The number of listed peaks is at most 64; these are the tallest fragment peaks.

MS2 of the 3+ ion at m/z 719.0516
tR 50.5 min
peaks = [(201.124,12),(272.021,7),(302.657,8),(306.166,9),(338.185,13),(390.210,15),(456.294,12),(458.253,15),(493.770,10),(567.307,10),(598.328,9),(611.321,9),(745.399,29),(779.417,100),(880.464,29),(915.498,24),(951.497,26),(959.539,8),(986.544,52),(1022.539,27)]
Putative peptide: RTPVGSFLGAFAATPAHELGR - 0.90
Modifications: none
Chemical formula: C97H151N29O27
Calculated mass: 2154.1334 Da
Precursor mass error: -0.2 ppm
Bonds covered: 9 of 20
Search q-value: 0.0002
Residues the ladder does not order: R1-S6, L8-G9, P15-A16, H17-R21
Fragment annotation:
779.417: y7
986.544: b10
745.399: b7
880.464: y8
1022.539: y10
951.497: y9
915.498: b9
458.253: b9²⁺
390.210: y7²⁺
338.185: b3-NH3
567.307: b11²⁺
493.770: b10²⁺
598.328: b6
611.321: y5
306.166: y5²⁺

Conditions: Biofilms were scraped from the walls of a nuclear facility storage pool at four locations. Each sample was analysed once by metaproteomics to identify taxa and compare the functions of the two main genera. The sample: organism: biofilm bacterial community (Sphingomonas, Caulobacter, Acidovorax); material: biofilm scraped from pool wall; setting: storage pool for radioactive materials in a nuclear facility. Digestion protease: trypsin. Spectra from Q Exactive HF.